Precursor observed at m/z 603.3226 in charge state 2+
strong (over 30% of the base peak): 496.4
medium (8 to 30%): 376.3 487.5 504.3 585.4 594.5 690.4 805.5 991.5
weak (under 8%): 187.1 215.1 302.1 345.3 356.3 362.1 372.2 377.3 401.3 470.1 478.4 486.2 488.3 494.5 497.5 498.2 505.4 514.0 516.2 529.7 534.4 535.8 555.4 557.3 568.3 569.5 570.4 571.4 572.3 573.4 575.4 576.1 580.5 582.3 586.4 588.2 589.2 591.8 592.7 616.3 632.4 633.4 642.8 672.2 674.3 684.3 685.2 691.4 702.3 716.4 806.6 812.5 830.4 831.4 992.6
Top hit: TIWDGEQK[+229.1629] (99%)
Elemental formula: C51[13C]4H85N12[15N]O17 | Matched intensity: 75% | Cleavages seen: 6 of 7 | Order not fixed by the main ion series: T1-I2
Assignments: 376.3: y1 +K[+229.1629], 504.3: y2 +Q, 633.4: y3 +E, 690.4: y4 +G, 805.5: y5 +D, 991.5: y6 +W, 496.4: y6^2+, 215.1: b2 +TI, 401.3: b3 +W, 516.2: b4 +D, 573.4: b5 +G, 702.3: b6 +E, 830.4: b7 +Q, 487.5: y6-H2O^2+, 684.3: b6-H2O, 187.1: a2, 594.5: precursor-H2O^2+, 377.3: y1 iso1, 505.4: y2 iso1, 685.2: b6-H2O iso1, 691.4: y4 iso1, 806.6: y5 iso1, 831.4: b7 iso1, 992.6: y6 iso1

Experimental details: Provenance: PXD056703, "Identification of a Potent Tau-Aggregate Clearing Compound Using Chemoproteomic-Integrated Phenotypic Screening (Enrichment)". Sample: Homo sapiens. Protease: trypsin. MS instrument: Orbitrap Fusion Lumos | fragmentation: CID. The fragment scans are low resolution (about ±0.5 m/z).